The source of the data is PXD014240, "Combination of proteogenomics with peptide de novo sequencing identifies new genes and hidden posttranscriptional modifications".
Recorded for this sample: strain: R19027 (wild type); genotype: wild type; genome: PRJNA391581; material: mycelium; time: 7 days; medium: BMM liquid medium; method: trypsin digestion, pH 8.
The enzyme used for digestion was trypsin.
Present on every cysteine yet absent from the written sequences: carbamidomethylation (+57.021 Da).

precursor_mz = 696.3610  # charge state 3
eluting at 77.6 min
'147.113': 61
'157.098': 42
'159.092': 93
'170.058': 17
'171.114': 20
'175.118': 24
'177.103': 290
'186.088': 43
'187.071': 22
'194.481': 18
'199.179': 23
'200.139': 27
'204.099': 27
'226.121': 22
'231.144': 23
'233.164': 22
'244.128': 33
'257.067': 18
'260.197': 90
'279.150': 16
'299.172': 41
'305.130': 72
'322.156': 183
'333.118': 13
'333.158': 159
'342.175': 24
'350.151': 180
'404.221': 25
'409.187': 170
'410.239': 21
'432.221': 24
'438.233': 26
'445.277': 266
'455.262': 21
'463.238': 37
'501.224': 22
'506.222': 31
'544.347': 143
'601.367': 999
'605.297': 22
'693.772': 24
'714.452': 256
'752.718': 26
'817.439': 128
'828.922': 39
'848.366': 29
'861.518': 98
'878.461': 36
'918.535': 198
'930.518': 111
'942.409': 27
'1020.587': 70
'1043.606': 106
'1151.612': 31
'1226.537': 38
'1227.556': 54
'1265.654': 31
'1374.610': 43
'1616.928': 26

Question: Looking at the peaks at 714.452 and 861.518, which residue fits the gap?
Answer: The separation is 147.066, consistent with phenylalanine (F) at residue mass 147.068.

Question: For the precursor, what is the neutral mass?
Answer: Neutral mass = 3 × (m/z − 1.00728) = 2086.061 Da.

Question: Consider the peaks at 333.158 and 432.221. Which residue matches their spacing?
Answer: The residue mass of valine (V) is 99.068, which matches the gap of 99.063.

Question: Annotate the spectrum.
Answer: y1+ +K at 147.113; y2+ +L at 260.197; y4+ +GQ at 445.277; y5+ +V at 544.347; y6+ +G at 601.367; y7+ +I at 714.452; y8+ +F at 861.518; y9+ +G at 918.535; y12+ +DMT at 1265.654; b3+ +GFQ at 333.158; b4+ +V at 432.221; b11+ at 1226.537; a2+ at 177.103; int. GV at 157.098; int. IG at 171.114; int. GQ at 186.088; int. DK at 244.128; int. GQL at 299.172; int. GVGQ at 342.175; int. FDKD at 506.222

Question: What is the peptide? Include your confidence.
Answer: GFQVFDKDMTGFIGVGQLK
Probability correct: 99%
Other candidates: n/a

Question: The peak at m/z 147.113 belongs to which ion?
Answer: The peak at m/z 147.113 is y1+: the last residue (K), charge 1+.

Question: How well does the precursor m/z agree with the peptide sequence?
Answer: Calculation gives m/z 696.3592, hence an error of +2.6 ppm.